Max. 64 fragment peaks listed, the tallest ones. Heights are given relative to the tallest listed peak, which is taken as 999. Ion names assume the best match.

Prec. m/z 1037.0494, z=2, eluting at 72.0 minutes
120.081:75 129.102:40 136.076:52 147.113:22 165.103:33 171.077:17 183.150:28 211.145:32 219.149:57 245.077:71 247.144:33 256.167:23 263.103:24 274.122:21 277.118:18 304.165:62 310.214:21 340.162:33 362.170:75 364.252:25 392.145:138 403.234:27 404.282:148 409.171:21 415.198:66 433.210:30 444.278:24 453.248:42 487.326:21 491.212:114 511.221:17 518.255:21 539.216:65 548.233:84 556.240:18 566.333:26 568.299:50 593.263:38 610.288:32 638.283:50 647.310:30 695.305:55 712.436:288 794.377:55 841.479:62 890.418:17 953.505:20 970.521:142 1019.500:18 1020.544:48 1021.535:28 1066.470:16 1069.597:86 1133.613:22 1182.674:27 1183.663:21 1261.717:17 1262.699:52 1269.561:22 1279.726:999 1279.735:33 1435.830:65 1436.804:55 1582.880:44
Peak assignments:
120.081: F immonium
129.102: y1-H2O
147.113: y1
183.150: internal PL-CO
211.145: internal PL
219.149: a2
245.077: internal DE
247.144: b2
263.103: internal FD
277.118: internal EF
304.165: internal FK(+27.99)
310.214: internal PLV
340.162: internal PQN
362.170: b3
392.145: internal FDE
415.198: internal EFK(+27.99)-H2O
433.210: internal EFK(+27.99)
453.248: internal PQNL
487.326: y4
491.212: b4
539.216: internal FDEF
548.233: internal DEFK(+27.99)
566.333: internal PQNLI
568.299: internal PLVEE
610.288: a5
638.283: b5
712.436: y6
794.377: b6
841.479: y7
953.505: y8-NH3
970.521: y8
1069.597: y9
1182.674: y10
1261.717: y11-H2O
1262.699: y11-NH3
1279.726: y11
1435.830: y12
1582.880: y13
Peptide matches:
#1 VFDEFK(+27.99)PLVEEPQNLIK | 0.90
Theoretical neutral mass: 2072.0830 Da; Intensity explained: 79%; Cleavages seen: 12 of 16; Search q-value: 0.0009; Protein: Albumin (ALB, P02768); Protein positions: 397-413; Protein's organism: Homo sapiens; Neutral mass: 2072.084 Da; Order not fixed by the main ion series: V1-F2, P12-Q13, N14-I16

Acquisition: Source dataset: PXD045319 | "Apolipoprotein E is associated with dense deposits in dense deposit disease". Sample species: Homo sapiens. The sample: material: laser-microdissected glomeruli (FFPE kidney biopsy). Cleaved with trypsin.